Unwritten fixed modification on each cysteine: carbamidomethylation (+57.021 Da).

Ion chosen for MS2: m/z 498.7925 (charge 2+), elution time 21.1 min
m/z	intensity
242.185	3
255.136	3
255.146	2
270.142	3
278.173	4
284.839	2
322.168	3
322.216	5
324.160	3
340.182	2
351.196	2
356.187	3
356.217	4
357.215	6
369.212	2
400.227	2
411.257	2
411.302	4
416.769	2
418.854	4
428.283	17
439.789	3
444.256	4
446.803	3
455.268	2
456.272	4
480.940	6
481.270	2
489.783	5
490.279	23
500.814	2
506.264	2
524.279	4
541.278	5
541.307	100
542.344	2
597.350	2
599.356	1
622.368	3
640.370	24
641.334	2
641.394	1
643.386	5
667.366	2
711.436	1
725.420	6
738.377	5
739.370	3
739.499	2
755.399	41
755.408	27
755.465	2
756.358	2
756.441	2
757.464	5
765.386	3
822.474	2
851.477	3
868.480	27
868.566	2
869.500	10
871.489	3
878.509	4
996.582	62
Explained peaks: 541.307 (b5+) | 996.582 (precursor+) | 755.399 (y7+) | 640.370 (b6+) | 490.279 (precursor-NH3++) | 357.215 (b3+) | 738.377 (y7-NH3+) | 489.783 (precursor-H2O++) | 524.279 (b5-NH3+) | 242.185 (b2+) | 622.368 (b6-H2O+) | 340.182 (b3-NH3+) | 369.212 (b7++)
Likeliest peptide: LKDPSVPIQ
P(correct): 75%
Could also be: something else 25%

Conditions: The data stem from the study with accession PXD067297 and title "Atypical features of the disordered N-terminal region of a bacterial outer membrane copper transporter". Sample species: Caulobacter vibrioides NA1000. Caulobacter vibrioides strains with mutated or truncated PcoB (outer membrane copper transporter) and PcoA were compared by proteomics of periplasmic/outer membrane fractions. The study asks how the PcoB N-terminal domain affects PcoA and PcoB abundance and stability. Experimental condition: strain: NA1000; medium: PYE. Proteins were digested with trypsin. The instrument used was timsTOF Pro.